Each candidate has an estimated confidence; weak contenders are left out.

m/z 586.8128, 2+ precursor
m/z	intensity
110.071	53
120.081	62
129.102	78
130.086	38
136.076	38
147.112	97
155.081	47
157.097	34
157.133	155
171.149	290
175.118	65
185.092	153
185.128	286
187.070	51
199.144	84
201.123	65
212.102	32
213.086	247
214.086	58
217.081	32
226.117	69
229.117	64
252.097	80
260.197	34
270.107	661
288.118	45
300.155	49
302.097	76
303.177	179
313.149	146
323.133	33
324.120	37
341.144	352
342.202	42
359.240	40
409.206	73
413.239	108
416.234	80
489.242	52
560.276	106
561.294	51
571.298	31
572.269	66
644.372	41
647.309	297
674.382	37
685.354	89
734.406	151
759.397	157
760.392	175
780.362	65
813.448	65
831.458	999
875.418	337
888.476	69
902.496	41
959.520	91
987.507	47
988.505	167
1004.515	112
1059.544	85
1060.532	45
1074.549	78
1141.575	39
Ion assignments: y1 175.118, y2 303.177, y4 489.242, y5 560.276, y6 647.309, y7 760.392, y8 875.418, y9 988.505, y10 1059.544, b2 185.128, b4 413.239, a2 157.133, int. AID 300.155, int. IDL 342.202
Peptide matches:
* IAIDLSAADQR: 0.90
Modified residues: none
Monoisotopic mass: 1171.6197 Da
Error: -7.4 ppm
Intensity explained: 28%
Bond coverage: 9 of 10
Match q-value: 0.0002
Measured neutral mass: 1171.611 Da
Order taken from the database: A8-D9
Probably co-isolated: DPGAPPVDYIK (2+, m/z 586.30): y1 147.112, b2 213.086, y2 260.197, b3 270.107, b4 341.144, y6 734.406, y7 831.458, y8 902.496, y9 959.520

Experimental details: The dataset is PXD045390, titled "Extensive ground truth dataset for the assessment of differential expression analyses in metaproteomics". Digestion was done with trypsin. Fragmentation was carried out by HCD, with Orbitrap Exploris 480 as the instrument.